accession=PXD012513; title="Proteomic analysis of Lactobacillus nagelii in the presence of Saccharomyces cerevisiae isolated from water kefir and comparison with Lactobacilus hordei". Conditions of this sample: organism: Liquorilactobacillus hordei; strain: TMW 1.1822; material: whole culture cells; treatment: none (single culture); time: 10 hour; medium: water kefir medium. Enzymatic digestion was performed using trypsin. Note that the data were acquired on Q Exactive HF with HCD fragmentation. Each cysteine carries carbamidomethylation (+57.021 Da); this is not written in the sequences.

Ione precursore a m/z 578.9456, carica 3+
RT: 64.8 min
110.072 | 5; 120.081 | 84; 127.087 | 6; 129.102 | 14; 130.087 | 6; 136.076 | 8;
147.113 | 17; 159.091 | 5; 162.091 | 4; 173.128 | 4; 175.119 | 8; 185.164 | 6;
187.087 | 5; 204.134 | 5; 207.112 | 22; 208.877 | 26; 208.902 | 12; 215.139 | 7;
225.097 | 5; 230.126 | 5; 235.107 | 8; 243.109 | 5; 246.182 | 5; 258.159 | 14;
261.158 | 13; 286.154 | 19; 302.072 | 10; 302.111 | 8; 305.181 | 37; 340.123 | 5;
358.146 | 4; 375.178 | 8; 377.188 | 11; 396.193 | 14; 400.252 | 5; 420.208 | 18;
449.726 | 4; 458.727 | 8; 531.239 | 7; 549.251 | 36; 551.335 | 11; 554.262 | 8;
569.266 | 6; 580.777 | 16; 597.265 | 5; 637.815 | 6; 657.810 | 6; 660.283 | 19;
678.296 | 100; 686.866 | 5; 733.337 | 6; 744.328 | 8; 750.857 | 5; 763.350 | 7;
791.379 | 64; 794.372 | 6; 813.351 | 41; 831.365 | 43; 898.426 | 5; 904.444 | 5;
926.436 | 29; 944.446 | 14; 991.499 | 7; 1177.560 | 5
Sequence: FSVSHDASIIEEDGTK (confidence 0.99)
PTMs: none; Calculated mass: 1733.8108 Da; Precursor mass error: +2.4 ppm; Share of listed intensity explained: 68%; Bonds covered: 12 of 15; Protein: Zinc metalloprotease (BSQ49_06720, A0A3Q8CKD5); Protein positions: 138-153; Neutral mass: 1733.815 Da; Order not shown by the fragments: V3-S4, D6-A7, G14-T15
Peaks accounted for: 678.296 [y6+], 120.081 [Imm-F], 791.379 [y7+], 831.365 [b8+], 813.351 [b8-H2O+], 305.181 [y3+], 549.251 [y5+], 926.436 [b9-H2O+], 207.112 [a2+], 660.283 [y6-H2O+], 420.208 [y4+], 147.113 [y1+], 944.446 [b9+], 396.193 [y7++], 129.102 [y1-H2O+], 744.328 [b7+], 235.107 [b2+], 531.239 [y5-H2O+], 991.499 [y9+], 794.372 [y15++], 130.087 [y1-NH3+], 657.810 [y12++], 110.072 [Imm-H], 750.857 [y14++], 340.123 [int SHD], 225.097 [int SH], 1177.560 [y11+]